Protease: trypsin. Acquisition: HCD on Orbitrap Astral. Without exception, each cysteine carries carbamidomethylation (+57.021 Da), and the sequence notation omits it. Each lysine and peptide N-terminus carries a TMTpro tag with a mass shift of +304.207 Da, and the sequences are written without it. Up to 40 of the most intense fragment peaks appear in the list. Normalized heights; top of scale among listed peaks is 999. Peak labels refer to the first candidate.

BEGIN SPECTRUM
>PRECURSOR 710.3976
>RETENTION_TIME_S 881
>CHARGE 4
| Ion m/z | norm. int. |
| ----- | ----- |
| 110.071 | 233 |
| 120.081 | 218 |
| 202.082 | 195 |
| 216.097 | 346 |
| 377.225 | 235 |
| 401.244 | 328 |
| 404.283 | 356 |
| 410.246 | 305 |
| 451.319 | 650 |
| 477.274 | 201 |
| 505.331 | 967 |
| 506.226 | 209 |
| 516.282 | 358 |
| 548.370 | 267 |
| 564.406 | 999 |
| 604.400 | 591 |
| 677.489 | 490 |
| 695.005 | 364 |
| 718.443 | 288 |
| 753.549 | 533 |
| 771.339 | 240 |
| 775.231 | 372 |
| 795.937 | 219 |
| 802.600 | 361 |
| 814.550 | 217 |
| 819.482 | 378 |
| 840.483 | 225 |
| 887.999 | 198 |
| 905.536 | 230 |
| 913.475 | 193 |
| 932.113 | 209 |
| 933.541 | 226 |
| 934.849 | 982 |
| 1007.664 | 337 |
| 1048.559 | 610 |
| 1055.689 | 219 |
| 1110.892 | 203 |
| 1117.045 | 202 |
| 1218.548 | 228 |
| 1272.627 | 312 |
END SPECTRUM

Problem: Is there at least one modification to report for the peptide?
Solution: None.

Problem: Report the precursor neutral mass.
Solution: Computed: 2837.561 Da. Method: (m/z − 1.00728) × 4.

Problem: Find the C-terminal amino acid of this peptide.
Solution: Lysine, i.e. K.

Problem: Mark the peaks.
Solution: {"451.319": "y1 +K", "564.406": "y2 +L", "677.489": "y3 +I", "814.550": "y4 +H", "1055.689": "y6 +LQ", "887.999": "y12^2", "404.283": "b1 +V", "505.331": "b2 +T", "604.400": "b3 +V", "718.443": "b4 +N", "819.482": "b5 +T", "933.541": "b6 +N", "905.536": "a6", "216.097": "internal NT", "506.226": "internal LNDY", "110.071": "imm. H"}

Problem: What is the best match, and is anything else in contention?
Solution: VTVNTNMVDLNDYLQHILK (99%)